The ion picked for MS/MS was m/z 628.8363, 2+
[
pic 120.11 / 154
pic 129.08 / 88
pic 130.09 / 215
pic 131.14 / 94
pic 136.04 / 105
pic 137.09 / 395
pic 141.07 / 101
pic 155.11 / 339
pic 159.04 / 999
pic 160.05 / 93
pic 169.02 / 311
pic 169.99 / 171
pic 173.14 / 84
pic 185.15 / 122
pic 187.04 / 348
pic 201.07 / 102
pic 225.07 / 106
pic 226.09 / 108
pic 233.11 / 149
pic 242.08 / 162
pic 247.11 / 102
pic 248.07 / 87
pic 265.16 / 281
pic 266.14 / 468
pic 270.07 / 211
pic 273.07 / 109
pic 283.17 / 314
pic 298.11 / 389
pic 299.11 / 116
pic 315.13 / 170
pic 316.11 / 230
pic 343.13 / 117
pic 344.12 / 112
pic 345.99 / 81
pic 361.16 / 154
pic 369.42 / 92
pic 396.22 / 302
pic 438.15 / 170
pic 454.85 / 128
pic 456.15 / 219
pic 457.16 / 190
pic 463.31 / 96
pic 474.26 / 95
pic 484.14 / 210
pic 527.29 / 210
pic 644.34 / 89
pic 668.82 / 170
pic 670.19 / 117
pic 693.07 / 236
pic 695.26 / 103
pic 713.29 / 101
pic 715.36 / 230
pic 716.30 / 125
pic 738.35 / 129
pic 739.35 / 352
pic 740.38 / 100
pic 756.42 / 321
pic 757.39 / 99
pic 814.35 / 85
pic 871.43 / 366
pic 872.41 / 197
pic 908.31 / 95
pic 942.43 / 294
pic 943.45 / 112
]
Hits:
1. SAGGIGVAVSC[+57.0215]IR[+10.0083]	0.99
PTMs: carbamidomethylation on C11 and a heavy SILAC label on R13
Chemical formula: C45[13C]6H91N13[15N]4O17S
Cleavages seen: 8 of 12
Taxon: Homo sapiens
Residues whose order the peaks leave open: S1-A2, V9-C11
Assigned peaks: 159.04 b2; 298.11 y2; 871.43 y8; 715.36 y6; 872.41 y8 isotope; 716.30 y6 isotope; 185.15 y1; 273.07 b4; 141.07 b2-H2O; 644.34 y5; 814.35 y7

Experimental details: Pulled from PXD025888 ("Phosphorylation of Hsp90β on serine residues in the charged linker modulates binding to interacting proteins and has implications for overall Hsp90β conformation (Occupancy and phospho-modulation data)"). Material from Homo sapiens was analysed. Instrument | Orbitrap Fusion. Low-resolution MS/MS; allow 0.5 m/z on fragment masses.